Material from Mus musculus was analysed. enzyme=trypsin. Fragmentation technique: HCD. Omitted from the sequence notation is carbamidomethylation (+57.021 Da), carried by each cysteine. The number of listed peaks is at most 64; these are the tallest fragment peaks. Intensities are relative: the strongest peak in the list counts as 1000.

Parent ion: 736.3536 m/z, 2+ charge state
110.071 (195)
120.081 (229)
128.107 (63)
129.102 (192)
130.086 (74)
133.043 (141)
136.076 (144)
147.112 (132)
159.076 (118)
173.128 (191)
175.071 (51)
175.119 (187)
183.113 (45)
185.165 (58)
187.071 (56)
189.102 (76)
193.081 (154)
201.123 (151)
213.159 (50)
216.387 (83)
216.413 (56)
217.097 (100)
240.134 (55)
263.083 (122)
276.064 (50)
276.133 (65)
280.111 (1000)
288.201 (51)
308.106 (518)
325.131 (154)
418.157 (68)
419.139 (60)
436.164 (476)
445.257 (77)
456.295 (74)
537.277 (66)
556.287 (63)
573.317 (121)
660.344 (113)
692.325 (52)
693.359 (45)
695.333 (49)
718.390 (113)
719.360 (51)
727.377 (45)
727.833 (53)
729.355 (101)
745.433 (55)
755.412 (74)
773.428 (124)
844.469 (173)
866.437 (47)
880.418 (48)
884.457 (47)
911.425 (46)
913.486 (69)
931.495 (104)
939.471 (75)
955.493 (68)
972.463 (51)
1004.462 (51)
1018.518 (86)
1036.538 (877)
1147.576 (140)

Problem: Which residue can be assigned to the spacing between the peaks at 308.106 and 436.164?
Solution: The distance between the peaks is 128.058, which fits the residue mass of glutamine (Q), 128.059.

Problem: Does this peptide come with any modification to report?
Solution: No.

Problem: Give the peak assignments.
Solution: 110.07: imm. H, 120.08: imm. F, 133.04: a1, 159.08: int(AS), 173.13: int(SL-CO), 175.07: y2-H2O, 183.11: int(SL-H2O), 193.08: y2, 201.12: int(SL), 276.13: int(FQ), 280.11: a2, 308.11: b2, 418.16: b3-H2O, 419.14: b3-NH3, 436.16: b3, 445.26: int(PPIH), 573.32: int(PPIHQ), 660.34: int(PPIHQS), 727.83: prec-NH3(2+), 729.36: y7, 880.42: b7, 1036.54: y10, 1147.58: y11-NH3

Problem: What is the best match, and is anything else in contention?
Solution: CFQPPIHQSLASS
Confidence: firm, 99%

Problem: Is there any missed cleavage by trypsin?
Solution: Zero.